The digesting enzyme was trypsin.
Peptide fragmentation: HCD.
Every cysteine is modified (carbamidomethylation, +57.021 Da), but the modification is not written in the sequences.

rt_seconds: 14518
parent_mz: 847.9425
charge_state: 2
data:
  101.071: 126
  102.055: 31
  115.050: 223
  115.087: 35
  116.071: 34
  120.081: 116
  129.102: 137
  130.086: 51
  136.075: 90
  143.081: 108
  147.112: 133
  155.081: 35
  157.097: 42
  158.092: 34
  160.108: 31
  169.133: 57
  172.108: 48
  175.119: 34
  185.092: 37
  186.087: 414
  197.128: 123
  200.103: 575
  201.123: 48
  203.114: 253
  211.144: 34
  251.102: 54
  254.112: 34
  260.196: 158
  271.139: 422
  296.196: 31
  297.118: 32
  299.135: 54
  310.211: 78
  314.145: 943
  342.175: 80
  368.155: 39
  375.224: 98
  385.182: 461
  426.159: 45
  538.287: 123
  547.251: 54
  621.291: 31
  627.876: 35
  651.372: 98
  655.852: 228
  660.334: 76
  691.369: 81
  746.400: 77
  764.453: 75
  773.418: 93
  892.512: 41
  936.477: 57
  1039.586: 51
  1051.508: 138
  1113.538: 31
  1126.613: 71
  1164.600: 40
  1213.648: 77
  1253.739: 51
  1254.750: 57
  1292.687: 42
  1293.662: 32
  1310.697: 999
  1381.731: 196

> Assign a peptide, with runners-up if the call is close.
(+43.01)-AAQAPSSFQLLYDLK (confident)

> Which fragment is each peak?
101.071  immonium Q
115.050  b1
120.081  immonium F
129.102  y1-H2O
130.086  y1-NH3
136.075  immonium Y
147.112  y1
157.097  internal-PS-CO
158.092  a2
172.108  internal-AQ-CO
185.092  internal-PS
186.087  b2
200.103  internal-AQ
260.196  y2
271.139  internal-AQA
297.118  b3-NH3
314.145  b3
368.155  b4-NH3
375.224  y3
385.182  b4
538.287  y4
547.251  internal-PSSFQ
651.372  y5
655.852  y11++
660.334  internal-PSSFQL
691.369  y12++
746.400  y13-H2O++
764.453  y6
892.512  y7
1039.586  y8
1126.613  y9
1213.648  y10
1292.687  y11-H2O
1293.662  y11-NH3
1310.697  y11
1381.731  y12

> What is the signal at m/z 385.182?
m/z: 385.182 | Ion: b4 | Description: the first 4 residues (AAQA), charge 1+

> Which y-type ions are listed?
y1, y2, y3, y4, y5, y6, y7, y8, y9, y10, y11 and y12.

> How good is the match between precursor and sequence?
A theoretical m/z of 847.9410 puts the error at +1.7 ppm.